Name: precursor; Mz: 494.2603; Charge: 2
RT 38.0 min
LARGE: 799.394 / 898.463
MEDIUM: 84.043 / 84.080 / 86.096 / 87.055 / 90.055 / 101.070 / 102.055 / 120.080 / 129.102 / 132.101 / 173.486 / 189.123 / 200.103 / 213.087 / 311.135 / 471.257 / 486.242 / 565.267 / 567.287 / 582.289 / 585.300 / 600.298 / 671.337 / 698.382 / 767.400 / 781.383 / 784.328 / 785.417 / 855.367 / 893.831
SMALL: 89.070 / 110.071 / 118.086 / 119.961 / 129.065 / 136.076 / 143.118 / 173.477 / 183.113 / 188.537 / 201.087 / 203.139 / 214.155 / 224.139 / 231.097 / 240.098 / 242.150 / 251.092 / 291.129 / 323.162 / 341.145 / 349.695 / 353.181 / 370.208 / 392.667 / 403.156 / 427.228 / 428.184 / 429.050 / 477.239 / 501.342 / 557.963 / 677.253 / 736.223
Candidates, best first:
  QLQTEAQVA (high)
PTMs: none
Chemical formula: C41H70N12O16
Precursor error: +2.8 ppm
Matched intensity: 59%
Cleavages seen: 7 of 8
From protein: Nuclear transcription factor Y subunit alpha (NFYA, P23511)
Residues: 34-42
Organism: Homo sapiens
Measured neutral mass: 986.506 Da
Assigned peaks: 84.043 (immonium E-H2O) | 86.096 (immonium L/I) | 90.055 (y1+) | 101.070 (a1+) | 102.055 (immonium E) | 189.123 (y2+) | 200.103 (int AQ) | 201.087 (int EA) | 213.087 (int TE-H2O) | 214.155 (a2+) | 224.139 (b2-H2O+) | 231.097 (int TE) | 242.150 (b2+) | 353.181 (b3-NH3+) | 370.208 (b3+) | 471.257 (b4+) | 582.289 (b5-H2O+) | 600.298 (b5+) | 671.337 (b6+) | 781.383 (b7-H2O+) | 799.394 (b7+) | 898.463 (b8+)
Probable second peptide in the scan: QQAVTGISNA (2+), giving 291.129 (y3+) | 427.228 (b4+) | 585.300 (b6+) | 698.382 (b7+) | 785.417 (b8+)

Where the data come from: Sample: Homo sapiens. Note that the peptides were measured with no protease digestion. Measured on Orbitrap Fusion.